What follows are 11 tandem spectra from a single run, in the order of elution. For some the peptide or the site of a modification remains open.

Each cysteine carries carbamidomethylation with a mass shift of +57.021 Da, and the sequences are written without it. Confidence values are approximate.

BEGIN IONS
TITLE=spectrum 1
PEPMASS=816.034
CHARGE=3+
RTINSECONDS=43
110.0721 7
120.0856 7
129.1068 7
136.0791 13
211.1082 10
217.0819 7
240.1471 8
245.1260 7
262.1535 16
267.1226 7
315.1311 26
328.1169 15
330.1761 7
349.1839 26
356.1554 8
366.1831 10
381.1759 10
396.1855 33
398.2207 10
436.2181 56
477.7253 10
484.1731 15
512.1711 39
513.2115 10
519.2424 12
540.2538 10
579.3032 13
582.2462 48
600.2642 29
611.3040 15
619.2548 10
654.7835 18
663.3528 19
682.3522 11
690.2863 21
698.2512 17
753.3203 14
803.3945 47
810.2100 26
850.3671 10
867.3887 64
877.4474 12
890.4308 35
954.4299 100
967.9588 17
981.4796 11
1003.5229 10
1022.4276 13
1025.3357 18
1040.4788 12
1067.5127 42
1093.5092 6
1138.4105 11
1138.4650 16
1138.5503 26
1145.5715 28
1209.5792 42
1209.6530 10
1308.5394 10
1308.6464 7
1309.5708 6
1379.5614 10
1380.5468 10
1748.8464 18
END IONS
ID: SSS[Phospho]AVGEPDDLVAALSGM[Oxidation]NLSSSR - low, 40%; alternatively S[Phospho]SSAVGEPDDLVAALSGM[Oxidation]NLSSSR - very low, 35%; alternatively SS[Phospho]SAVGEPDDLVAALSGM[Oxidation]NLSSSR - very low, 20%
Too few site-determining ions to place the modification firmly.
Peak annotations (first sequence):
  245.1260 y2-NH3
  262.1535 y2
  315.1311 b4-H3PO4
  349.1839 y3
  436.2181 y4
  477.7253 y9(2+)
  512.1711 b5
  600.2642 b7-H3PO4
  611.3040 int PDDLVA
  663.3528 y6
  698.2512 b7
  803.3945 y8-CH4SO
  850.3671 y8-NH3
  867.3887 y8
  890.4308 y9-CH4SO
  954.4299 y9
  967.9588 y19(2+)
  1025.3357 b10
  1067.5127 y10
  1138.4105 b11
  1138.5503 y11
  1209.5792 y12
  1308.5394 b13
  1308.6464 y13
  1379.5614 b14
  1748.8464 y17

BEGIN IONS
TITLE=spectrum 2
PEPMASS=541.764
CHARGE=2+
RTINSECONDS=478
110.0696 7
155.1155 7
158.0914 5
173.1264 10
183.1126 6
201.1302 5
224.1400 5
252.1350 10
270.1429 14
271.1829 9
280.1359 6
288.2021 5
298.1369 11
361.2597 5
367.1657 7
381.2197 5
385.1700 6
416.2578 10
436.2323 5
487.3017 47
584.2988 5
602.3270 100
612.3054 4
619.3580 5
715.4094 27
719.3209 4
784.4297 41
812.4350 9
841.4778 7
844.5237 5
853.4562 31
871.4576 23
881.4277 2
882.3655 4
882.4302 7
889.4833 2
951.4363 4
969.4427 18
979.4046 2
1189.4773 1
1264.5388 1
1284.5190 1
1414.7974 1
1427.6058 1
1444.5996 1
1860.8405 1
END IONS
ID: LSS[Phospho]IDAQLR - medium, 75%; alternatively LS[Phospho]SIDAQLR - very low, 20%
Too few site-determining ions to place the modification firmly.
Peak annotations (first sequence):
  158.0914 y1-NH3
  173.1264 a2
  183.1126 b2-H2O
  270.1429 b3-H3PO4
  288.2021 y2
  416.2578 y3
  436.2323 y8-H3PO4(2+)
  487.3017 y4
  602.3270 y5
  715.4094 y6
  784.4297 y7-H3PO4
  871.4576 y8-H3PO4
  951.4363 y8-H2O
  969.4427 y8

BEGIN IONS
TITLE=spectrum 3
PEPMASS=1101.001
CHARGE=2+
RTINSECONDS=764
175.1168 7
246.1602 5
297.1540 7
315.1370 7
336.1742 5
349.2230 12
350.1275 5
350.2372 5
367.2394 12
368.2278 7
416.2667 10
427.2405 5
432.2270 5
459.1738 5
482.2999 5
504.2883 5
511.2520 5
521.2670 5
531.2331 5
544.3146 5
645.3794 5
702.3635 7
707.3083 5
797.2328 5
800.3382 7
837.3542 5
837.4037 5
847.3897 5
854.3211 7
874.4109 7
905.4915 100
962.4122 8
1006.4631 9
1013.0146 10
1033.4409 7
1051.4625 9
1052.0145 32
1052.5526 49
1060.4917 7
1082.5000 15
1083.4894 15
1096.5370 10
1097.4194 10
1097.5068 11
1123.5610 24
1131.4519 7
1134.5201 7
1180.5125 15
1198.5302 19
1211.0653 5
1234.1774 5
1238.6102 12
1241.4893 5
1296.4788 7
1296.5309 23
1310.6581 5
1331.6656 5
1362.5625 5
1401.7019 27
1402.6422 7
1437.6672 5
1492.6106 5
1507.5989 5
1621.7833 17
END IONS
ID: ELLGS[Phospho]GYYDAFPYTQGLAR - high, 98%
Mods: phosphorylation on S5
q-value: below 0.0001
Peak annotations:
  175.1168 y1
  246.1602 y2
  416.2667 y4
  544.3146 y5
  645.3794 y6
  702.3635 b7-H3PO4
  800.3382 b7
  874.4109 y16-H3PO4(2+)
  905.4915 y8
  1051.4625 b10-H3PO4
  1052.0145 precursor-H3PO4(2+)
  1052.5526 y9
  1131.4519 b10-H2O
  1198.5302 b11-H3PO4
  1238.6102 y11
  1296.5309 b11
  1401.7019 y12
  1621.7833 y14

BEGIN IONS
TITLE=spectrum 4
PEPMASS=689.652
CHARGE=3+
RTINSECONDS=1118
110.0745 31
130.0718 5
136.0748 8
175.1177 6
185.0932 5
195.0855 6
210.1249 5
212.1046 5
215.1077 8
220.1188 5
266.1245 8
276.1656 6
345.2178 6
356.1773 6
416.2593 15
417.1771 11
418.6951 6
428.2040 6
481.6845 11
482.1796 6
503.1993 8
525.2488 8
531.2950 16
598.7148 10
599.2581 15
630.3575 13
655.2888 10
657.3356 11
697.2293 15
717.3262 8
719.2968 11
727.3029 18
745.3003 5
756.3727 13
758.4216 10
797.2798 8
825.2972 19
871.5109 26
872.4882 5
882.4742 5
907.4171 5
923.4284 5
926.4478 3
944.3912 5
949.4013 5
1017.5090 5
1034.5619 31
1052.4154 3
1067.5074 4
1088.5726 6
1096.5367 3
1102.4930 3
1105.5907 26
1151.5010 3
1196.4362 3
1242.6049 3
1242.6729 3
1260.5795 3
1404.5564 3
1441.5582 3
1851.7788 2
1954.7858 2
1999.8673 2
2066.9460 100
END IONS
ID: S[Phospho]RSNGDQHAYLQVDALGR - low, 60%; alternatively SRS[Phospho]NGDQHAYLQVDALGR - low, 40%
Too few site-determining ions to place the modification firmly.
Peak annotations (first sequence):
  136.0748 immonium Y
  175.1177 y1
  266.1245 int QH
  345.2178 y3
  416.2593 y4
  481.6845 b8(2+)
  531.2950 y5
  599.2581 b6-H3PO4
  630.3575 y6
  697.2293 b6
  719.2968 b12(2+)
  727.3029 b7-H3PO4
  758.4216 y7
  825.2972 b7
  871.5109 y8
  1034.5619 y9
  1088.5726 y10-NH3
  1105.5907 y10
  1196.4362 b10
  1242.6729 y11
  2066.9460 precursor

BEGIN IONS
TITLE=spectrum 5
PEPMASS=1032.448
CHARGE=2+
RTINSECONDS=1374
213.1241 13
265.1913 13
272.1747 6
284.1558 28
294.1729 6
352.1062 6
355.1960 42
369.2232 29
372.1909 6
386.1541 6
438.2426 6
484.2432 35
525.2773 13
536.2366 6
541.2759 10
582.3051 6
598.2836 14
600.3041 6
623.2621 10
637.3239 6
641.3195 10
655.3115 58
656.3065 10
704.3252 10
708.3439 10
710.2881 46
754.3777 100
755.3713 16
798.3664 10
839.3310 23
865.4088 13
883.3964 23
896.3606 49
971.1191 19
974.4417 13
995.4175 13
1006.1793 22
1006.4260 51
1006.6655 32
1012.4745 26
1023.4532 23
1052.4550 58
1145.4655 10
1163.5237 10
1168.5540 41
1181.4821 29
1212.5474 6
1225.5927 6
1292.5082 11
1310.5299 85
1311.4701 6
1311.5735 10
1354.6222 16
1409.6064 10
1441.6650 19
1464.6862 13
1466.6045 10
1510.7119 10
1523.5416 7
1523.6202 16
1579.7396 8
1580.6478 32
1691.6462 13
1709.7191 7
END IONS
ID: [Acetyl]-AVAAEGGGVEEGVGESSS[Phospho]PPR - fairly high, 95%
Mods: acetylation on the N-terminus and phosphorylation on S18
Peak annotations:
  213.1241 b2
  272.1747 y2
  284.1558 b3
  355.1960 b4
  369.2232 y3
  438.2426 y4-H3PO4
  484.2432 b5
  525.2773 y5-H3PO4
  598.2836 b7
  623.2621 y5
  655.3115 b8
  656.3065 y13-H3PO4(2+)
  710.2881 y6
  754.3777 b9
  798.3664 y8-H3PO4
  839.3310 y7
  865.4088 b10-H2O
  896.3606 y8
  995.4175 y9
  1012.4745 b11
  1023.4532 precursor-H2O(2+)
  1052.4550 y10
  1168.5540 b13
  1181.4821 y11
  1212.5474 y12-H3PO4
  1225.5927 b14
  1292.5082 y12-H2O
  1310.5299 y12
  1354.6222 b15
  1409.6064 y13
  1441.6650 b16
  1466.6045 y14
  1523.6202 y15
  1580.6478 y16
  1709.7191 y17

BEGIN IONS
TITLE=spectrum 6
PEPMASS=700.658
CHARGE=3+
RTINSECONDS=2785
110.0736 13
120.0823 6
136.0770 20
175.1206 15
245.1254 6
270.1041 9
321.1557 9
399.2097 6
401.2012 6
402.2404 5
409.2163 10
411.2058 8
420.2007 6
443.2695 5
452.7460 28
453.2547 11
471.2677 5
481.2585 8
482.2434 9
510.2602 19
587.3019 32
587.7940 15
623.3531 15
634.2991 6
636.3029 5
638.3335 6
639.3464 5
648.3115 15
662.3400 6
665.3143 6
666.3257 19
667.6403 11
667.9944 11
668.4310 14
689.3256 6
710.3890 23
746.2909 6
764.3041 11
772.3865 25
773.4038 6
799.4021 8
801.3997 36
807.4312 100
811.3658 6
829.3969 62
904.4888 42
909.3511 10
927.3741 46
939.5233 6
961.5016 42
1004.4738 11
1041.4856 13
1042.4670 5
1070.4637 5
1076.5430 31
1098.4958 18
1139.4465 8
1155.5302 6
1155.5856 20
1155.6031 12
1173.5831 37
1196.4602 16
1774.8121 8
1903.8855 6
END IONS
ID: S[Phospho]AGGRAPSYPDGPPSLTFSR - high, 99%
Mods: phosphorylation on S1
Peak annotations:
  120.0823 immonium F
  136.0770 immonium Y
  175.1206 y1
  245.1254 y2-NH3
  409.2163 y3
  411.2058 b5-H3PO4
  452.7460 y8(2+)
  481.2585 y9(2+)
  482.2434 b6-H3PO4
  510.2602 y4
  587.3019 y11(2+)
  623.3531 y5
  666.3257 b8-H3PO4
  667.9944 precursor-H3PO4(3+)
  710.3890 y6
  746.2909 b8-H2O
  764.3041 b8
  807.4312 y7
  829.3969 b9-H3PO4
  904.4888 y8
  909.3511 b9-H2O
  927.3741 b9
  961.5016 y9
  1041.4856 b11-H3PO4
  1076.5430 y10
  1098.4958 b12-H3PO4
  1139.4465 b11
  1155.5856 y11-H2O
  1173.5831 y11
  1196.4602 b12

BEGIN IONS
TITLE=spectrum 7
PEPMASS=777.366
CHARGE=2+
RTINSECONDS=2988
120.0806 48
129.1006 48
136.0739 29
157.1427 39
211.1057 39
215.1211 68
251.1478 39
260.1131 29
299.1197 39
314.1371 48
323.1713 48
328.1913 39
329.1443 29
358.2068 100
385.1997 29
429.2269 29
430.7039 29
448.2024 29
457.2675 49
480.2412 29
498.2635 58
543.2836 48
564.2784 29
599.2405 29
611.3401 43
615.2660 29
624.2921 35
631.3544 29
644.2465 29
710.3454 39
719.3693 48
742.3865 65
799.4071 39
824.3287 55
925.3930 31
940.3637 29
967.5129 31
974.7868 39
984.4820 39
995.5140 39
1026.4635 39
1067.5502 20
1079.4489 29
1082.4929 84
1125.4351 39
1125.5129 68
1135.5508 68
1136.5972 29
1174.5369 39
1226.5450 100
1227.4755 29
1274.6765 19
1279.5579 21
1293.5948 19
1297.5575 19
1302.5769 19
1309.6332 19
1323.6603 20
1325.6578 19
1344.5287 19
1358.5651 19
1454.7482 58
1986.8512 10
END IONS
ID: [Acetyl]-ATLTSLTS[Phospho]NANPNK - low, 55%; alternatively [Acetyl]-ATLTSLT[Phospho]SNANPNK - very low, 30%; alternatively [Acetyl]-ATLTS[Phospho]LTSNANPNK - very low, 10%
Too few site-determining ions to place the modification firmly.
Peak annotations (first sequence):
  328.1913 b3
  358.2068 y3
  429.2269 b4
  498.2635 b5-H2O
  543.2836 y5
  611.3401 b6-H2O
  799.4071 b8-H3PO4
  824.3287 y7
  925.3930 y8
  984.4820 b10-H3PO4
  1082.4929 b10
  1125.5129 y10
  1226.5450 y11
  1293.5948 b12
  1309.6332 b13-H3PO4

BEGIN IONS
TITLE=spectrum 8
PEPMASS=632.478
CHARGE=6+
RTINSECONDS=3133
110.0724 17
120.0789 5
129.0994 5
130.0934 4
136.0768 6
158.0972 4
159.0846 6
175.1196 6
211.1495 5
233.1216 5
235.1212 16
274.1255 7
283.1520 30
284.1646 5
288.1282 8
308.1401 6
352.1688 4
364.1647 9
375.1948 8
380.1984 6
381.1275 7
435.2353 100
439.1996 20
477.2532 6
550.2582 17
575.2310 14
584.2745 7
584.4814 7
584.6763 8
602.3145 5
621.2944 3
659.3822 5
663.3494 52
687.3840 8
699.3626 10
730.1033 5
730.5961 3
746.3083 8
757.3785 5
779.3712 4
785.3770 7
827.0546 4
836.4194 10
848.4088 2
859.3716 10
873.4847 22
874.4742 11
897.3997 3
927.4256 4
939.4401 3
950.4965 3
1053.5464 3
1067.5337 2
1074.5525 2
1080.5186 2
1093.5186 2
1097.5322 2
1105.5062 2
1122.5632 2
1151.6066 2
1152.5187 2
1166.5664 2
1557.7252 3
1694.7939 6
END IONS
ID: RGS[Phospho]PPPIPHENHMLPHLHVDHPPPM[Oxidation]PLLDPYR - medium, 80%; alternatively RGS[Phospho]PPPIPHENHM[Oxidation]LPHLHVDHPPPMPLLDPYR - very low, 10%
Too few site-determining ions to place the modification firmly.
Peak annotations (first sequence):
  110.0724 immonium H
  136.0768 immonium Y
  175.1196 y1
  235.1212 int PH
  283.1520 b3-H3PO4
  364.1647 int PHE
  380.1984 b4-H3PO4
  381.1275 b3
  435.2353 y3
  439.1996 int PPPM[Oxidation]
  477.2532 b5-H3PO4
  550.2582 y4
  575.2310 b5
  663.3494 y5
  687.3840 b7-H3PO4
  699.3626 int PHLHVD
  746.3083 int PHENHM
  757.3785 a7
  785.3770 b7
  827.0546 b21(3+)
  873.4847 y7
  939.4401 b16(2+)
  1105.5062 b19-NH3(2+)
  1122.5632 b20-H3PO4(2+)

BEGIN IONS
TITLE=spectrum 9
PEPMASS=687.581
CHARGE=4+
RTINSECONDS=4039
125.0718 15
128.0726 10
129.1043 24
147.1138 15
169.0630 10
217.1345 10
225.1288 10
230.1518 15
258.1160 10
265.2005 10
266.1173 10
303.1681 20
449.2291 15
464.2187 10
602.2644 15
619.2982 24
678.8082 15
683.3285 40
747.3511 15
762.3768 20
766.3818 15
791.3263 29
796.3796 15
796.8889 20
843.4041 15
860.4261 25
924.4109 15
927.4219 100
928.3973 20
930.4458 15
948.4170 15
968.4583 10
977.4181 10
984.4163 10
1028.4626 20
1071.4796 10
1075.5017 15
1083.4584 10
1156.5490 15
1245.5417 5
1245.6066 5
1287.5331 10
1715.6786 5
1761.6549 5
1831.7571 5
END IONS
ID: TKYDDFHLLNGSTVQTPFM[Oxidation]SSTNK - fairly high, 90%
Mods: oxidation on M19
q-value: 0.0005
Peak annotations:
  147.1138 y1
  230.1518 b2
  449.2291 y4
  464.2187 y8(2+)
  619.2982 y11-H2O(2+)
  683.3285 precursor-NH3(4+)
  747.3511 y20(3+)
  796.3796 b14(2+)
  860.4261 b15(2+)
  927.4219 y8
  1028.4626 y9
  1156.5490 y10

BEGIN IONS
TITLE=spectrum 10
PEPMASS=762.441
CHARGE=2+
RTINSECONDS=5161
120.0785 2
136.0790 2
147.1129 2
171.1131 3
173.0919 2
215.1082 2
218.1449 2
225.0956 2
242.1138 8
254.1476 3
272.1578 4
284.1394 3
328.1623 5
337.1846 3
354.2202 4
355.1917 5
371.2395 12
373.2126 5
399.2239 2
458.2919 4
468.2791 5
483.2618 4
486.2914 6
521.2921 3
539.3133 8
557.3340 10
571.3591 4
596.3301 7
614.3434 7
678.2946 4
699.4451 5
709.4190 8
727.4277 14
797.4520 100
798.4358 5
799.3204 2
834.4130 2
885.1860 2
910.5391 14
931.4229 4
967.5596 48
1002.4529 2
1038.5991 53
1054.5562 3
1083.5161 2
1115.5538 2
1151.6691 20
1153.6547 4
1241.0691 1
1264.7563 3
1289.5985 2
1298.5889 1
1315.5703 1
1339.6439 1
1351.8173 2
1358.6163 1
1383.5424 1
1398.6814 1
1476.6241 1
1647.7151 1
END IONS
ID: TASLLAGIPETVPVR - high, 99%
Mods: none
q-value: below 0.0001
Peak annotations:
  171.1131 int GI
  173.0919 b2
  242.1138 b3-H2O
  354.2202 y3-NH3
  355.1917 b4-H2O
  371.2395 y3
  373.2126 b4
  399.2239 y7(2+)
  468.2791 b5-H2O
  486.2914 b5
  539.3133 b6-H2O
  557.3340 b6
  571.3591 y5
  596.3301 b7-H2O
  614.3434 b7
  699.4451 a8
  709.4190 b8-H2O
  727.4277 b8
  797.4520 y7
  910.5391 y8
  967.5596 y9
  1038.5991 y10
  1151.6691 y11
  1153.6547 b12
  1264.7563 y12
  1351.8173 y13

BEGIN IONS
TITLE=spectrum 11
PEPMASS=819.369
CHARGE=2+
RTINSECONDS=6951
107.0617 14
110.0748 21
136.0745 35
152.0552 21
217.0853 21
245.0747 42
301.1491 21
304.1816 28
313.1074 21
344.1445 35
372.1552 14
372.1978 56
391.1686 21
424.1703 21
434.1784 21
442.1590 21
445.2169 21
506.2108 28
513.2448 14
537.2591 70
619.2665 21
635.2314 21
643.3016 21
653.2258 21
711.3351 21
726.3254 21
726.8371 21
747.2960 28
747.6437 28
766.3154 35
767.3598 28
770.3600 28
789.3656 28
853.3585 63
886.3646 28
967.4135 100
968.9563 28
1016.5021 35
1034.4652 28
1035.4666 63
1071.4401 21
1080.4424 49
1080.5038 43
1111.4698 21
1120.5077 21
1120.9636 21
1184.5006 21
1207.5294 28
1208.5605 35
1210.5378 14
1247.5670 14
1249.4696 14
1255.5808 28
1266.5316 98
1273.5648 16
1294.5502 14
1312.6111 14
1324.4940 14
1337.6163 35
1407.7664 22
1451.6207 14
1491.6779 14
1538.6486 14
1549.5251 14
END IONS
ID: VSNAGELNSLM[Oxidation]DDEK - high, 99%
Mods: oxidation on M11
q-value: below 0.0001
Peak annotations:
  301.1491 b3
  506.2108 y4
  635.2314 y5-H2O
  726.3254 y13(2+)
  766.3154 y6
  767.3598 b8-H2O
  789.3656 y7-CH4SO
  853.3585 y7
  967.4135 y8
  1080.5038 y9
  1247.5670 b12
  1266.5316 y11
  1451.6207 y13
  1538.6486 y14

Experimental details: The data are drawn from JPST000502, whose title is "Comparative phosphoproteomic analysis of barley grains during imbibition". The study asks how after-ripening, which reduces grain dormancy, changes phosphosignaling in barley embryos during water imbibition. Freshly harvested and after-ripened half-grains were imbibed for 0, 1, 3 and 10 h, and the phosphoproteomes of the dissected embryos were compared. Embryos from imbibed half-grains were extracted in 8 M urea, digested with Lys-C and trypsin, and SDB-XC desalted. Phosphopeptides were enriched by HAMMOC titania tips and analysed by LC-MS/MS on a TripleTOF 5600. Recorded for this sample: organism: Hordeum vulgare; strain: Golden Promise; material: embryo; extract: phosphopeptide enrichment (HAMMOC, titania). The protease used was trypsin. These spectra were measured on TripleTOF 5600.